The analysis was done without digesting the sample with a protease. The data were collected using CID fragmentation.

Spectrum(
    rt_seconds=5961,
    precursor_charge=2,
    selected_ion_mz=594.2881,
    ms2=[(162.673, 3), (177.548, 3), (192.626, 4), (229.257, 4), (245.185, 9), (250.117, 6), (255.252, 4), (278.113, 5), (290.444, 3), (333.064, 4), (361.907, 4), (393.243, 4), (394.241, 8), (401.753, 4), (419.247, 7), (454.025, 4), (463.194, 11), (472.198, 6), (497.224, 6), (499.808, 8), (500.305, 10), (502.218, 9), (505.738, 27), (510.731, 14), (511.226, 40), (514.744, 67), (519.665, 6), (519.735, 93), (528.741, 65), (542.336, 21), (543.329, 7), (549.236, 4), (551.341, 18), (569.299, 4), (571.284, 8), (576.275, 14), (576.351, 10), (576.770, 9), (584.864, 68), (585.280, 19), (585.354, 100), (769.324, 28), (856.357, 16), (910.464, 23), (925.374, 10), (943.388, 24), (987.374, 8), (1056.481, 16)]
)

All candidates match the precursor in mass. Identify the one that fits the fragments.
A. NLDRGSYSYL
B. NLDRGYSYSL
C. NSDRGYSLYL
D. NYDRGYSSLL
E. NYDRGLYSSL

D (NYDRGYSSLL).

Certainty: secure, 99%
Labelled peaks: y2 245.185, y4 419.247, y8 910.464, b2 278.113, b4 549.236, b6 769.324, b7 856.357, b8 943.388, b8^2 472.198, b9 1056.481, b9^2 528.741, b8-H2O 925.374, b8-H2O^2 463.194, b9-H2O^2 519.735, a2 250.117, precursor-H2O^2 585.280